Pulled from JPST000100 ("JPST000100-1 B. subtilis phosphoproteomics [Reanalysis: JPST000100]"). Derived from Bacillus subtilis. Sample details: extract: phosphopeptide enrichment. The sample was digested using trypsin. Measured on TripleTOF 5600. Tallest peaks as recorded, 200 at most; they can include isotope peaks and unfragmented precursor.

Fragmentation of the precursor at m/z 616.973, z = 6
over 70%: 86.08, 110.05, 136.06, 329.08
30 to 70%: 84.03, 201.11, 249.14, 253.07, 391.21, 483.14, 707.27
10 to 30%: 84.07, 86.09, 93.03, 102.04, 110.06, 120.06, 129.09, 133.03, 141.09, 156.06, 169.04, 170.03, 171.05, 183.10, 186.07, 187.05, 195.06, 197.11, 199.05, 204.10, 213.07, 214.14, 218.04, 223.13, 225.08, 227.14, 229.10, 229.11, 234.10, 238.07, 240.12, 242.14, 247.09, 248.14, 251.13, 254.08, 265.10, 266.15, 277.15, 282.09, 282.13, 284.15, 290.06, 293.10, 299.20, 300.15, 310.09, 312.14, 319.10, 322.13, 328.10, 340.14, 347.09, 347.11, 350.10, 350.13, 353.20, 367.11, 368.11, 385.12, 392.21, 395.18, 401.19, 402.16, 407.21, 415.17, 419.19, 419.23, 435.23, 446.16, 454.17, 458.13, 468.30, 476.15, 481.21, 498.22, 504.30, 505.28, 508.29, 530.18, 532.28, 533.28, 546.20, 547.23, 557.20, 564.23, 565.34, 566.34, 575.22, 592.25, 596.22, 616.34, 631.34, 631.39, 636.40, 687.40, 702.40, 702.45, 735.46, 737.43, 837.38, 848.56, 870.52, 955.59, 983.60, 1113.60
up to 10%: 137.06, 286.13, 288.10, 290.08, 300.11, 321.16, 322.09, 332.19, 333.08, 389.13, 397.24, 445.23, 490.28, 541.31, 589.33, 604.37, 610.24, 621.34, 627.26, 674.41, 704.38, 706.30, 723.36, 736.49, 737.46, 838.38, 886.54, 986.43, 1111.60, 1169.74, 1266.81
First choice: EGC[Carbamidomethyl]EVVETDLGEYILQIDDHDPPSHIVAPALHK, probability 60%; alternatively something unlisted, probability 40%
Precursor neutral mass: 3695.794 Da
Fragment annotation:
ion	m/z
b(3)	347.11
y(4)	468.30
b(4)	476.15
b(5)-H2O	557.20
b(5)	575.22
y(17)+++	621.34
y(6)	636.40
y(7)	735.46
y(8)	848.56